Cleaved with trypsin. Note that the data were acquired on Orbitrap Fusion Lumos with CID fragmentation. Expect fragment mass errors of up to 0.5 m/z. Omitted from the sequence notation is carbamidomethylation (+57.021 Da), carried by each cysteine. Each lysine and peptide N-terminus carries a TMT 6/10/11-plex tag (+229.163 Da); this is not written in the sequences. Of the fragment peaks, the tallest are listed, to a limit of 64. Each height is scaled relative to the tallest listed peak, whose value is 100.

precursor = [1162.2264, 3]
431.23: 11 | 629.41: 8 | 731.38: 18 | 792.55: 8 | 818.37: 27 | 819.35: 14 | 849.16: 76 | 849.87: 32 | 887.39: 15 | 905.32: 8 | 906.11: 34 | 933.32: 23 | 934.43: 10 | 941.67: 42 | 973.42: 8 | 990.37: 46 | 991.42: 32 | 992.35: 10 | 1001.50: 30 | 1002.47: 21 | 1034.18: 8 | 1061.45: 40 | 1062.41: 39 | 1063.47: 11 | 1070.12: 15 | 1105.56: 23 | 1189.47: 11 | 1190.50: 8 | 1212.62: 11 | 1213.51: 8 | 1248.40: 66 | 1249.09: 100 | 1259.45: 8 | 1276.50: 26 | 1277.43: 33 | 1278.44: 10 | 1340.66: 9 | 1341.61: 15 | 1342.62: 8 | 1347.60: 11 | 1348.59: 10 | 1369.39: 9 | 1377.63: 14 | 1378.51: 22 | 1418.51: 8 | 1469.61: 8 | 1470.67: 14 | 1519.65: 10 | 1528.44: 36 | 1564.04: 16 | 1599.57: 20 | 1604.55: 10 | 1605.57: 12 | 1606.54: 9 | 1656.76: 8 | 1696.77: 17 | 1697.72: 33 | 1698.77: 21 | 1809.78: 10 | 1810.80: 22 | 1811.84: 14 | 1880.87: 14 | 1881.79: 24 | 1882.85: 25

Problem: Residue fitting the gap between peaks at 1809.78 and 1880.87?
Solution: Spacing 71.09 -> alanine (A), residue mass 71.04.

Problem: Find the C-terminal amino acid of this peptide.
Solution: Arginine, i.e. R.

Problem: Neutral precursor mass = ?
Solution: Evaluating 3 × (m/z − 1.00728) gives 3483.657 Da.

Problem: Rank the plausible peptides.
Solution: GTQIEENPLEENILAGEAASQAGDSGNEAANR (0.99)

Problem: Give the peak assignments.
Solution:
* 431.23 = y4
* 629.41 = b4
* 731.38 = y7
* 792.55 = b12^2
* 818.37 = y8
* 819.35 = y8 iso1
* 849.16 = b13^2
* 887.39 = b6
* 905.32 = b14^2
* 933.32 = y9
* 934.43 = y9 iso1
* 990.37 = y10
* 991.42 = y10 iso1
* 1001.50 = b7
* 1002.47 = b7 iso1
* 1034.18 = b17^2
* 1061.45 = y11
* 1105.56 = b19^2
* 1189.47 = y12
* 1190.50 = y12 iso1
* 1212.62 = b21^2
* 1248.40 = b22^2
* 1259.45 = y13-NH3
* 1276.50 = y13
* 1340.66 = b10
* 1347.60 = y14
* 1348.59 = y14 iso1
* 1377.63 = b25^2
* 1418.51 = y15
* 1469.61 = b11
* 1599.57 = y31^2
* 1604.55 = y17
* 1696.77 = b13
* 1809.78 = b14
* 1880.87 = b15

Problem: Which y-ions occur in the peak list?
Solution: y4, y7, y8, y9, y10, y11, y12, y13, y14, y15, y17 and y31.